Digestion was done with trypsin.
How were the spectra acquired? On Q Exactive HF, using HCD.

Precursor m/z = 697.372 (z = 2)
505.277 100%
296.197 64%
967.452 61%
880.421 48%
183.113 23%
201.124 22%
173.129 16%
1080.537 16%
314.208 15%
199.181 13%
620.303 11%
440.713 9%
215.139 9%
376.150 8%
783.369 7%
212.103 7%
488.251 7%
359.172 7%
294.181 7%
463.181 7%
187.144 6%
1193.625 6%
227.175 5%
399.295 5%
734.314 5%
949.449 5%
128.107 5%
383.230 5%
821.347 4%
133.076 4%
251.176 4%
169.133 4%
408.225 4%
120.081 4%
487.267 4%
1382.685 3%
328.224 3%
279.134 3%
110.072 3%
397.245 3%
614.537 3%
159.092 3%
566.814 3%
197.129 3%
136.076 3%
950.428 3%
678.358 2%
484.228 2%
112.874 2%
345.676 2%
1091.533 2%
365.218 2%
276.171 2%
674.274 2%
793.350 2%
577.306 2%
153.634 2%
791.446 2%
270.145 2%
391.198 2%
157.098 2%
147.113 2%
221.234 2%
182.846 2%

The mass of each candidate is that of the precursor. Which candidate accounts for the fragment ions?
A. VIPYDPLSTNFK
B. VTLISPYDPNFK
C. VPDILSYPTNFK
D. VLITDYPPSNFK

B (VTLISPYDPNFK). Matches (b and y ions) = 3 for A, 14 for B, 4 for C and 5 for D.

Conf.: 99%
Matched peaks: 120.081 Imm-F, 136.076 Imm-Y, 147.113 y1, 173.129 a2, 183.113 b2-H2O, 187.144 TL-CO internal, 197.129 TL-H2O internal, 199.181 LI-CO internal, 201.124 b2, 212.103 PN internal, 215.139 TL internal, 227.175 LI internal, 276.171 y2-H2O, 294.181 y2, 296.197 b3-H2O, 314.208 b3, 328.224 TLI internal, 359.172 PNF internal, 376.150 PYD internal, 391.198 y3-NH3, 408.225 y3, 440.713 y7(2+), 463.181 SPYD internal, 484.228 y8(2+), 487.267 y4-H2O, 488.251 y4-NH3, 505.277 y4, 620.303 y5, 734.314 PYDPNF internal, 783.369 y6, 880.421 y7, 949.449 y8-H2O, 950.428 y8-NH3, 967.452 y8, 1080.537 y9, 1193.625 y10